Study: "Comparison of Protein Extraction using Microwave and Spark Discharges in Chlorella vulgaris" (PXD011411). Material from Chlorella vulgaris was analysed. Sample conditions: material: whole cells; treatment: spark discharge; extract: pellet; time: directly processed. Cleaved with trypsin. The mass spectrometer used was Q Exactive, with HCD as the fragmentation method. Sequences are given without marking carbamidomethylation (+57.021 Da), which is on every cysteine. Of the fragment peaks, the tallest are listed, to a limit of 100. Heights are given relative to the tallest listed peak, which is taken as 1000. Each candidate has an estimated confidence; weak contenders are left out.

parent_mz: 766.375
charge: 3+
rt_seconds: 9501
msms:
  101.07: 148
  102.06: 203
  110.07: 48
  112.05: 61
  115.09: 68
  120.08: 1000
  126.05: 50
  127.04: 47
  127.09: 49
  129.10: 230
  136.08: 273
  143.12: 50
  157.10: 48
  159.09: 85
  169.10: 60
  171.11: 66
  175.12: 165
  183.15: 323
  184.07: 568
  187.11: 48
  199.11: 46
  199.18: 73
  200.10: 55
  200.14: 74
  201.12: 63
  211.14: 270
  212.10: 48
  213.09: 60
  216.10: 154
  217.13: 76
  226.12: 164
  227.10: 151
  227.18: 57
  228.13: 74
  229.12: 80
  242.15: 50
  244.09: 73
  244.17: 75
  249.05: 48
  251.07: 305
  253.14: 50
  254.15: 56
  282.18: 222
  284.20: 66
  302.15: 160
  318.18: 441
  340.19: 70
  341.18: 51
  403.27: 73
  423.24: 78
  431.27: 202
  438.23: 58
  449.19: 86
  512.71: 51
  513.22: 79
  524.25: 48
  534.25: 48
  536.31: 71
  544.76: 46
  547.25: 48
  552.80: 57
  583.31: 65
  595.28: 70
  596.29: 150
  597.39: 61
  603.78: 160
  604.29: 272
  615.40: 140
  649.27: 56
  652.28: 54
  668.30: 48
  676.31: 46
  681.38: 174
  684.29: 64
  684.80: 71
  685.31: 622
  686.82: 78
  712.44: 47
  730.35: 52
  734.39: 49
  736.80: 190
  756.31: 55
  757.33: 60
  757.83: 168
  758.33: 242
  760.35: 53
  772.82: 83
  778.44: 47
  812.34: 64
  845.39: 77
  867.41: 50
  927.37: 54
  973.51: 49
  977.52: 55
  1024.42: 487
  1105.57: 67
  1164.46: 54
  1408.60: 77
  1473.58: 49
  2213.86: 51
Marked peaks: imm. E = 102.06, imm. F = 120.08, imm. Y = 136.08, y1 = 175.12, internal-PLA = 282.18, internal-GII = 284.20, internal-PFG = 302.15, b3 = 318.18, a4 = 403.27, b4 = 431.27, internal-PFGM(ox) = 449.19, y8++ = 512.71, y4 = 534.25, y5 = 649.27, y12++ = 736.80, y6 = 812.34, y7 = 927.37, y8 = 1024.42, y12-CH4SO = 1408.60
Likeliest peptide: FGIIIPLAPFGM(ox)PDYDETER (confidence 90%)
Calculated monoisotopic mass: 2296.1086 Da
Explained intensity: 33%
Bonds covered: 9 of 19
From protein: Uncharacterized protein (D9Q98_008328, A0A9D4TGC0)
Neutral mass: 2296.103 Da